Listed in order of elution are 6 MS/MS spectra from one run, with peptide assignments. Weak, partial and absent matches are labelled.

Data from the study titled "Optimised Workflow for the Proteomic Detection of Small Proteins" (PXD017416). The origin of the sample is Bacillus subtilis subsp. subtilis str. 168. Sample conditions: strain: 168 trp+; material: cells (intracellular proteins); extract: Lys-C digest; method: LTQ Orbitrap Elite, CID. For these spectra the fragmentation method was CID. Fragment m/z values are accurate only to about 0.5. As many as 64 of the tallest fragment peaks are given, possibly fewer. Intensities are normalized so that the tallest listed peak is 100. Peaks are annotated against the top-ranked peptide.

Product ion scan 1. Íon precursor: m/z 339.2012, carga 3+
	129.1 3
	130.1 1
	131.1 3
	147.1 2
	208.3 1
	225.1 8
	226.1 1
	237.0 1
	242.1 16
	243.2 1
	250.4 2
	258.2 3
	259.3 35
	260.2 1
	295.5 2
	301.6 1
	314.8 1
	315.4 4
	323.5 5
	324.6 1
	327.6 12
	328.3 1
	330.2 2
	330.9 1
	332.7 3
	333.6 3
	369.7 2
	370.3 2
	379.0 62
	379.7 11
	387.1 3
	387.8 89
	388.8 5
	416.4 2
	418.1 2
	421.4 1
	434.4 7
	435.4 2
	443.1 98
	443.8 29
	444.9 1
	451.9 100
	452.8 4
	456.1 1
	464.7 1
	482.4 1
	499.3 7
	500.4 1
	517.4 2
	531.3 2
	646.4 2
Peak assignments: 147.1 is y1 +K, 416.4 is y3 +RL, 259.3 is y4++ +T, 646.4 is y5 +E, 387.8 is y6++ +Q, 451.9 is y7++ +Q, 242.1 is b2 +IQ, 499.3 is b4 +QE, 379.0 is b6++ +TR, 129.1 is y1-H2O, 225.1 is b2-NH3, 500.4 is b4 isotope
Leading candidate: IQQETRLK [high]
Formula: C43H78N14O14
Cleavages seen: 7 of 7
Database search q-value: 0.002
Protein: Large ribosomal subunit protein uL14 (rplN, P12875)
Position in protein: 2-9
Neutral mass: 1014.582 Da

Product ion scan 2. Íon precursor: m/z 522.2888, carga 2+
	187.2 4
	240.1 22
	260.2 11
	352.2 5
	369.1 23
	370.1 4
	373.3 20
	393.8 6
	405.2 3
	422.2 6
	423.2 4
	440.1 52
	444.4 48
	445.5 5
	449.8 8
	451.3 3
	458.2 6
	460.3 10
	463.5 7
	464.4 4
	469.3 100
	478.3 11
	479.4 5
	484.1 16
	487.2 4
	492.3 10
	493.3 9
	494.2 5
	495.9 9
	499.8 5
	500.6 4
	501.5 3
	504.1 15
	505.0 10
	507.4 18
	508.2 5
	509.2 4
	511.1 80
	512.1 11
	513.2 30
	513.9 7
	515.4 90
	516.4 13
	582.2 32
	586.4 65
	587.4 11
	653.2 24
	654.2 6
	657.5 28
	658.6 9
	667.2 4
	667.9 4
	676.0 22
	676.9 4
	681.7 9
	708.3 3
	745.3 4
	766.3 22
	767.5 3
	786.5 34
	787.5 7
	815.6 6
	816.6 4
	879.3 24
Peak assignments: 260.2 is y2 +IK, 373.3 is y3 +L, 444.4 is y4 +A, 515.4 is y5 +A, 586.4 is y6 +A, 657.5 is y7 +A, 786.5 is y8 +E, 393.8 is y8++, 458.2 is b4, 240.1 is b2-H2O, 369.1 is b3-H2O, 440.1 is b4-H2O, 582.2 is b6-H2O, 653.2 is b7-H2O, 766.3 is b8-H2O, 513.2 is parent-H2O++, 445.5 is y4 isotope, 516.4 is y5 isotope, 587.4 is y6 isotope, 658.6 is y7 isotope, 787.5 is y8 isotope
Leading candidate: EQEAAAALIK [high]
Formula: C45H78N12O16
Cleavages seen: 7 of 9
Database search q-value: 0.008
Protein: Peptidoglycan DL-endopeptidase CwlO (cwlO, P40767)
Position in protein: 258-267
Neutral mass: 1042.563 Da

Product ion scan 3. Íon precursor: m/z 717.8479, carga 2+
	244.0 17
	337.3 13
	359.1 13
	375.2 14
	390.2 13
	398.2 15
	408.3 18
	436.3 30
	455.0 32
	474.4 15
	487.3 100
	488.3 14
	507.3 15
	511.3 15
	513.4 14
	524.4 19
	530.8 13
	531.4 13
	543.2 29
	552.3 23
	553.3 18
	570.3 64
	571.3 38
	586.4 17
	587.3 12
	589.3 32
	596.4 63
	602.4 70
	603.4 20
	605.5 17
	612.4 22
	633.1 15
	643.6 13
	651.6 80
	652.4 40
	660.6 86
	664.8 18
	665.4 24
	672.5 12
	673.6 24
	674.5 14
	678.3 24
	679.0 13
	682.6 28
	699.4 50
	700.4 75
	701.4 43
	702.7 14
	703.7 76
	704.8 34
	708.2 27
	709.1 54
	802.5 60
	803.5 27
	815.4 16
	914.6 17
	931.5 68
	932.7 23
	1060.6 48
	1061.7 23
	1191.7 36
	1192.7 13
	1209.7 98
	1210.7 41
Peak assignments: 487.3 is y4, 602.4 is y5 +D, 802.5 is y7 +TV, 931.5 is y8 +E, 1060.6 is y9 +E, 530.8 is y9++, 1191.7 is y10 +M, 596.4 is y10++, 660.6 is y11++ +Q, 244.0 is b2 +DQ, 375.2 is b3 +M, 914.6 is y8-NH3, 815.4 is b7-H2O, 709.1 is parent-H2O++, 488.3 is y4 isotope, 603.4 is y5 isotope, 803.5 is y7 isotope, 932.7 is y8 isotope, 1061.7 is y9 isotope, 1192.7 is y10 isotope
Leading candidate: DQMEETVDAIRK [high]
Formula: C58H99N17O23S
Cleavages seen: 7 of 11
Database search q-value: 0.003
Protein: Uncharacterized oxidoreductase YxbG (yxbG, P46331)
Position in protein: 41-52
Neutral mass: 1433.681 Da

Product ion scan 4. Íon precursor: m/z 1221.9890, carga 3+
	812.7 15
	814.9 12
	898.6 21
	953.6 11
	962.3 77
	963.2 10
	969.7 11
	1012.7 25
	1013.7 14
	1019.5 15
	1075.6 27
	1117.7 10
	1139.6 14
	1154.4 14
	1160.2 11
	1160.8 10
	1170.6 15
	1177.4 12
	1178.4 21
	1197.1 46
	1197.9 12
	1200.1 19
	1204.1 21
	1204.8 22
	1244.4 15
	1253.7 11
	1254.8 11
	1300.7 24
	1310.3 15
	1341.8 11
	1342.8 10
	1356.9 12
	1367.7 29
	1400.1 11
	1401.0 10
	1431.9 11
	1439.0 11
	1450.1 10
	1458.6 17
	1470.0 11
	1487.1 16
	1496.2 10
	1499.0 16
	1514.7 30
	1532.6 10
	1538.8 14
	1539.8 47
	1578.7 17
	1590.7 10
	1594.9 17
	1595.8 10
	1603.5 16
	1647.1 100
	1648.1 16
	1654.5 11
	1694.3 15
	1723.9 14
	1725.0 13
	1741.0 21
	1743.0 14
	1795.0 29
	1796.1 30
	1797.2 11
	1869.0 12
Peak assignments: 1590.7 is y30++, 1647.1 is y31++ +N, 962.3 is b17++, 1310.3 is b24++, 1496.2 is b27++ +RES, 1539.8 is y15-H2O, 1723.9 is b32++ or y17-H2O
Leading candidate: LEKNDSIYAELLHVLLAALENIGVRESVEGAVQA [low]
Neutral mass: 3662.945 Da

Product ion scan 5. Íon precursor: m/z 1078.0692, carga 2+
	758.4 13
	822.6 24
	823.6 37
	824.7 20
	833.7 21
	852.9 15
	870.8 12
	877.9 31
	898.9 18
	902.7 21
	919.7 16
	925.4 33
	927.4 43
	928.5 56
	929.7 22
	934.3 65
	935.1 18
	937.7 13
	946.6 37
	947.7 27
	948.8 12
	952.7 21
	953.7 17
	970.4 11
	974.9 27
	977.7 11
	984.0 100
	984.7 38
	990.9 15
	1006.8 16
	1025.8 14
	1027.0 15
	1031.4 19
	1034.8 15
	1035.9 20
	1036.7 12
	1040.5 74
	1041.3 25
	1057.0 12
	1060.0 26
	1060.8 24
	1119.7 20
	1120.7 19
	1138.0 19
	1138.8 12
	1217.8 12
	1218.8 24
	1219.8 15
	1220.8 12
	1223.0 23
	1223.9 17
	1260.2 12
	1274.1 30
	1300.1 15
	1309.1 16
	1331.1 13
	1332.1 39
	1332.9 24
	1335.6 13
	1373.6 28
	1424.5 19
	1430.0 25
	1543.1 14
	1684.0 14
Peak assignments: -
Leading candidate: not identified
Neutral mass: 2154.124 Da

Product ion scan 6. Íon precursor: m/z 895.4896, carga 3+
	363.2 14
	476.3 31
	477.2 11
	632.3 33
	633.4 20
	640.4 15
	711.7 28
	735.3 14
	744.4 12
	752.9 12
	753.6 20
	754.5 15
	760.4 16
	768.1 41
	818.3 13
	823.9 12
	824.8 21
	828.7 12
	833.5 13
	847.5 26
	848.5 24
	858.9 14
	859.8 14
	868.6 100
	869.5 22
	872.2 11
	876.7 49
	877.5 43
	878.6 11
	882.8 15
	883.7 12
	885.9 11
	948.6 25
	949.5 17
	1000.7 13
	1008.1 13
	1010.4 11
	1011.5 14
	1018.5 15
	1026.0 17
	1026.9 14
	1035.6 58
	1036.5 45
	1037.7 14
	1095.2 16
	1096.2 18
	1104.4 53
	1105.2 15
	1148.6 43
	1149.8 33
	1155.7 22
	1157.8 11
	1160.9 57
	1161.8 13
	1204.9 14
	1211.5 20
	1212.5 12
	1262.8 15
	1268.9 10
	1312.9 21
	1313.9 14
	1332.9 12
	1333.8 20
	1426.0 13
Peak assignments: -
Leading candidate: none found
Neutral mass: 2683.447 Da